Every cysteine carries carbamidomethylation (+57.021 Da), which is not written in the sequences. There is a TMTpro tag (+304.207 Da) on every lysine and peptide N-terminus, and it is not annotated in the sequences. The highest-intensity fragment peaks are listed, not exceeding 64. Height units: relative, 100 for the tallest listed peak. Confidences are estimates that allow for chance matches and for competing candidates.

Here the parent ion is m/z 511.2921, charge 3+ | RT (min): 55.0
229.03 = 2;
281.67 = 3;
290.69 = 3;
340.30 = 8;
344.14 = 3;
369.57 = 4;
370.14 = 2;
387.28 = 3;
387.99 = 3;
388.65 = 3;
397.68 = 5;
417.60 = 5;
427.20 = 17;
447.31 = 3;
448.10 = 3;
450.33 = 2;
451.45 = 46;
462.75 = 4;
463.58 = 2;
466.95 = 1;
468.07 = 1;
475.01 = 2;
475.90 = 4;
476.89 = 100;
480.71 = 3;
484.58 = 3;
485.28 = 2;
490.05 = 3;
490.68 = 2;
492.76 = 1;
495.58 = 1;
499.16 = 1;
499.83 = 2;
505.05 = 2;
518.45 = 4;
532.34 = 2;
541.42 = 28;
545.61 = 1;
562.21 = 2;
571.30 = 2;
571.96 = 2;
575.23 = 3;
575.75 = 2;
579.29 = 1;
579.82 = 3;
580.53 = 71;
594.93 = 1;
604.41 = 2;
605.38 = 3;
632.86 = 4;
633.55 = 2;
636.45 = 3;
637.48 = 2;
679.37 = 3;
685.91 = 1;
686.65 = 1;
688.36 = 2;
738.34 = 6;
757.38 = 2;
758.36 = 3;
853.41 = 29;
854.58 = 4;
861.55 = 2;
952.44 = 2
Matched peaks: 451.45 -> y1+ +K, 580.53 -> y2+ +E, 679.37 -> y3+ +V, 340.30 -> y3++, 397.68 -> y4++ +D, 447.31 -> b2+ +AA, 518.45 -> b3+ +A, 575.23 -> b4+ +G, 738.34 -> b5+ +Y, 853.41 -> b6+ +D, 427.20 -> b6++, 952.44 -> b7+ +V, 476.89 -> b7++, 541.42 -> b8++ +E, 854.58 -> b6+ iso1
Suggested sequence: AAAGYDVEK 99%
Calculated monoisotopic mass: 1530.8539 Da | Precursor error: +0.4 ppm | Share of listed intensity explained: 74% | Backbone bonds with an ion: 7 of 8 | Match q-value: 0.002 | Specificity: one end was not made by the enzyme | Order not fixed by the main ion series: A1-A2

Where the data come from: The sample is from Mus musculus. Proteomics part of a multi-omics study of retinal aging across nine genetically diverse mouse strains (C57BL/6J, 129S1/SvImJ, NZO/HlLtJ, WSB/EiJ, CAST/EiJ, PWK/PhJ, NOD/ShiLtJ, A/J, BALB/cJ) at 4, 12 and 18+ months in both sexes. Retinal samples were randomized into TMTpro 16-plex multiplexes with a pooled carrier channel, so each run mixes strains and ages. The sample: material: retina; mixed conditions: nine mouse strains at 4, 12 and 18 months, both sexes, plus pooled carrier channel. The proteins underwent trypsin digestion. Mass spectrometer: Orbitrap Eclipse. Fragmentation method: CID. Fragment tolerance: 0.5 m/z.